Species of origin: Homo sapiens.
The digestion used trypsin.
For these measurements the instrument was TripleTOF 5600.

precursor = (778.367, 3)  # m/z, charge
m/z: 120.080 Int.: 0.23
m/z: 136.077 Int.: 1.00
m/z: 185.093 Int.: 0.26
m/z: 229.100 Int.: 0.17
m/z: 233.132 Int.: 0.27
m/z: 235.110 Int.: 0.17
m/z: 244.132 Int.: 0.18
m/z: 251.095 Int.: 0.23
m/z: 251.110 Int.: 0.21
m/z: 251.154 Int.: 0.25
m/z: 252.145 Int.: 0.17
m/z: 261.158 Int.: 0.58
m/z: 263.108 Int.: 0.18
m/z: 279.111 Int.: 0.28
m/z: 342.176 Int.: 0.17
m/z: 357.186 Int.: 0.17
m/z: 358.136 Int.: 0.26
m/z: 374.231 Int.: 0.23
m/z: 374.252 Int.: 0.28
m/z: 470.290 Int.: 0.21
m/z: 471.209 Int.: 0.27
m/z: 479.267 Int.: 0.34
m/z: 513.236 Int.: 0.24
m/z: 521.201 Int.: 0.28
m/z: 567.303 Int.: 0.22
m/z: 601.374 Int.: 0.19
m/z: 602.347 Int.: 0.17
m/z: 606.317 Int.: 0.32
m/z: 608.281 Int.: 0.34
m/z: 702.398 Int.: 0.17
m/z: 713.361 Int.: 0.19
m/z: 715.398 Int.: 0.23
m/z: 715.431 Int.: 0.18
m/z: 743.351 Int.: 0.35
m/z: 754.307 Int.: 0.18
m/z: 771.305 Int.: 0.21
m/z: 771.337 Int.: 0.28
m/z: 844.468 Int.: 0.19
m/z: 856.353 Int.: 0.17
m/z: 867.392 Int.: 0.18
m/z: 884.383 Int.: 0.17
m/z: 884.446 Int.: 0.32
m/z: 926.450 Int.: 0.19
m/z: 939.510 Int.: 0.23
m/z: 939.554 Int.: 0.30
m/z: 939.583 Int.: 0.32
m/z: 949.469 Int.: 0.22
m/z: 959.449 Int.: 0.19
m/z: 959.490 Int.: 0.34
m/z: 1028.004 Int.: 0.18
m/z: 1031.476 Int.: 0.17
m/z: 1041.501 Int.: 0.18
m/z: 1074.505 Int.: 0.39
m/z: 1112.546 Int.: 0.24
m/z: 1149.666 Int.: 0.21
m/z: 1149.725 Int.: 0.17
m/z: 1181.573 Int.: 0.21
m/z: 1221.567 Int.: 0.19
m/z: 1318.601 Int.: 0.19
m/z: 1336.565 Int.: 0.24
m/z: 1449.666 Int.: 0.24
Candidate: YDNQIHIIDFDDENNIINK
How sure: 0.99
Bonds covered: 11 of 18
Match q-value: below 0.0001
Protein: EARP and GARP complex-interacting protein 1 (EIPR1, Q53HC9)
Position in protein: 39-57
Organism: Homo sapiens
Precursor neutral mass: 2332.079 Da
What each peak is:
120.08	immonium F
136.08	immonium Y
244.13	y2-NH3
261.16	y2
342.18	int(NNI)
358.14	int(DNQ)
470.29	y4-NH3
521.20	b4
601.37	y5
715.40	y6
743.35	a6
754.31	b6-NH3
771.34	b6
844.47	y7
867.39	b7-NH3
959.49	y8
1028.00	y17 2+
1074.51	y9
1112.55	b9
1221.57	y10
1318.60	y11-H2O
1449.67	y12